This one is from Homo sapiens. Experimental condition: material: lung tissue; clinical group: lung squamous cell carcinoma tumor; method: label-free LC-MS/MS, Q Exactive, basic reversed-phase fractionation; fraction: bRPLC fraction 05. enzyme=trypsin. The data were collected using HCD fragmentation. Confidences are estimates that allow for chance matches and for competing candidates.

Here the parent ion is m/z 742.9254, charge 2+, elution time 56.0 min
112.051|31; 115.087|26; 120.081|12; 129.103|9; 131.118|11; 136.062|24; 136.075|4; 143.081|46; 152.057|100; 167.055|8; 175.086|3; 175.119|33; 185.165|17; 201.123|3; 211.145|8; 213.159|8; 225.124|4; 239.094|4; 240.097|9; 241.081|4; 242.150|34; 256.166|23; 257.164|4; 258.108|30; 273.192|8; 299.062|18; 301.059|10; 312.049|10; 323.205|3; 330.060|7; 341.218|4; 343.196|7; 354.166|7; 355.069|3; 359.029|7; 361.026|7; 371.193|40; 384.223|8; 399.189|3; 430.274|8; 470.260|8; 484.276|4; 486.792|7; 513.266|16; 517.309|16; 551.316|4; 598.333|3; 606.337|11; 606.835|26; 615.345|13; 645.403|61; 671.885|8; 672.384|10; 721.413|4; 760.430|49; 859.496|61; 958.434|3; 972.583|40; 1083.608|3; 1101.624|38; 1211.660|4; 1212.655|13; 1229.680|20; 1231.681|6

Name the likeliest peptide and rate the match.
[+43.0058]-VIQEIVDKSGVVR
Confidence: secure, 99%

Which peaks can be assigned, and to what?
115.087,a1
143.081,b1
175.119,y1
185.165,internal IV-CO
213.159,internal IV
240.097,internal QE-H2O
242.150,internal IQ
256.166,b2
258.108,internal QE
323.205,y6++
343.196,internal VDK
371.193,internal IQE
384.223,b3
430.274,y4
470.260,internal QEIV
484.276,internal IQEI
486.792,y9++
513.266,b4
517.309,y5
551.316,y10++
606.337,b11++
606.835,y11-NH3++
615.345,y11++
645.403,y6
671.885,y12++
672.384,y12++ iso1
760.430,y7
859.496,y8
972.583,y9
1083.608,y10-H2O
1101.624,y10
1211.660,b11
1212.655,y11-NH3
1229.680,y11

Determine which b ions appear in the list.
b1, b2, b3, b4 and b11.